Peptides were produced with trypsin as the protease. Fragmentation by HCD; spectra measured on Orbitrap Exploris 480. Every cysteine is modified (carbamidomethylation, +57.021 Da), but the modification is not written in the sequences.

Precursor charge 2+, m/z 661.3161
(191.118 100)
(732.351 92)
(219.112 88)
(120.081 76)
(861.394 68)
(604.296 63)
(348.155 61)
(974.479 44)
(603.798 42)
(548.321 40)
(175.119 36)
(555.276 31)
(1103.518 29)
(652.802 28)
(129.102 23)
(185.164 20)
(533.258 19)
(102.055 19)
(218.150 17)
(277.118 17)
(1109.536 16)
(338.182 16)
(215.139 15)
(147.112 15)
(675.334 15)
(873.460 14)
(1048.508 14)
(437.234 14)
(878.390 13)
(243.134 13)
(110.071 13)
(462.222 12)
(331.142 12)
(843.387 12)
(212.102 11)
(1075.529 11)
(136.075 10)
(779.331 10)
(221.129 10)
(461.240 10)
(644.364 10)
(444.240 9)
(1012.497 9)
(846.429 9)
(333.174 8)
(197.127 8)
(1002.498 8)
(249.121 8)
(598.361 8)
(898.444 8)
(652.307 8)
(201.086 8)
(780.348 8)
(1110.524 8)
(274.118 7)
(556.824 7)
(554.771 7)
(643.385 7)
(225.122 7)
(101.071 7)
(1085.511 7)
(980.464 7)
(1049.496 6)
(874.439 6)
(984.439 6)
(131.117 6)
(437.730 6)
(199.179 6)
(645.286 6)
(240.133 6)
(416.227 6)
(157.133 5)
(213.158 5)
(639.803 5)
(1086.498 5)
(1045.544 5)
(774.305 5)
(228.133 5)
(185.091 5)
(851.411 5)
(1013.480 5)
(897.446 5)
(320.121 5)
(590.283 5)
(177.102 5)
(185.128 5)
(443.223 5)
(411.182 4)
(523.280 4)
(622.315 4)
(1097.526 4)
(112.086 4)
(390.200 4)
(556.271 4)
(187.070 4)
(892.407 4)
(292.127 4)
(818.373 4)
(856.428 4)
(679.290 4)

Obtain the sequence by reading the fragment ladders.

A precursor at m/z 661.3161 with charge 2+ means a neutral mass of 1320.618 Da.

Reading the y ions from the C-terminus, with water plus a proton (19.018) as the start:
y1 147.112: +128.094 = K
y2 218.150: +71.038 = A
y3 333.174: +115.024 = D
y4 462.222: +129.048 = E
y5 533.258: +71.036 = A
y6 604.296: +71.038 = A
y7 675.334: +71.038 = A
y8 732.351: +57.017 = G
y9 861.394: +129.043 = E
y10 974.479: +113.085 = L/I
y11 1103.518: +129.039 = E
Remainder from the last y ion to MH+: 218.11 = possibly A + F

b series | from N-terminus | start H+ (1.007):
b2 219.112: +218.105 = possibly A + F
b3 348.155: +129.043 = E
b4 461.240: +113.085 = L/I
b5 590.283: +129.043 = E

From these steps alone: <gap 218.105>ELEGAAAEDAK. L stands for leucine or isoleucine, which have the same mass.

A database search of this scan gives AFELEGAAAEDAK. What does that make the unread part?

218.105 = AF (calculated 218.106)
The peptide's calculated mass is 1320.620 Da.

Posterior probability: 0.99
Annotation: E immonium 102.055, F immonium 120.081, y(1)-H2O 129.102, y(1) 147.112, EG internal 187.070, a(2) 191.118, AE internal 201.086, EL-CO internal 215.139, y(2) 218.150, b(2) 219.112, EL-H2O internal 225.122, EL internal 243.134, FE-CO internal 249.121, FE internal 277.118, y(3) 333.174, b(3) 348.155, FEL internal 390.200, b(4)-H2O 443.223, b(4) 461.240, y(4) 462.222, y(5) 533.258, b(5) 590.283, y(6) 604.296, parent-H2O++ 652.307, parent-NH3++ 652.802, y(7) 675.334, y(8) 732.351, y(9)-H2O 843.387, y(9) 861.394, y(10) 974.479, y(11)-H2O 1085.511, y(11)-NH3 1086.498, y(11) 1103.518